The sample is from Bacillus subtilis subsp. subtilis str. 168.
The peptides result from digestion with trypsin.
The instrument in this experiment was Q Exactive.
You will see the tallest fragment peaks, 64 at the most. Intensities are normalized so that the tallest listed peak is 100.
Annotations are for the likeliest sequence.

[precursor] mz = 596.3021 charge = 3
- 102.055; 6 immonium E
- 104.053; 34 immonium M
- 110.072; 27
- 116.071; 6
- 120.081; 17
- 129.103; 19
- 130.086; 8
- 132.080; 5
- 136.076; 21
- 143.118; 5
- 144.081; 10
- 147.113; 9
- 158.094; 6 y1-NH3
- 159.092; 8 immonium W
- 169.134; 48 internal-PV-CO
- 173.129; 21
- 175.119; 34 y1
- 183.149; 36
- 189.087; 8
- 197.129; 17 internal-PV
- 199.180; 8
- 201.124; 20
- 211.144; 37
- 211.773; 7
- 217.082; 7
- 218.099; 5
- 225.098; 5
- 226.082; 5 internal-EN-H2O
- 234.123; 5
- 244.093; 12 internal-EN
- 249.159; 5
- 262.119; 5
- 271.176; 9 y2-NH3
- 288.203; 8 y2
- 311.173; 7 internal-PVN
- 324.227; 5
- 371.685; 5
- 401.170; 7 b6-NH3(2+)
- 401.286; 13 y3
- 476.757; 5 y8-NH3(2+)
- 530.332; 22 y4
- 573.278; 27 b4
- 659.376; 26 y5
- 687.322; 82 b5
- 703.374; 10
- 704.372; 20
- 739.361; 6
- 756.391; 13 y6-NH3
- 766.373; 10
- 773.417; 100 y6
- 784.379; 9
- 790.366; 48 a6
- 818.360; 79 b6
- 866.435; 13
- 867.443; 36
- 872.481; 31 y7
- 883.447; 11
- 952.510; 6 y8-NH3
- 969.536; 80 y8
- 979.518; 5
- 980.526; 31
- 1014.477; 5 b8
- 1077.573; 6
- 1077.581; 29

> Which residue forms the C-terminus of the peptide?
R, arginine.

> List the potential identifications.
WRTENMPVNEEILR (confidence 99%)

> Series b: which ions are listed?
b4, b5, b6 and b8.

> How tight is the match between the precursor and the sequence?
The error is +0.7 ppm, given a calculated m/z of 596.3017.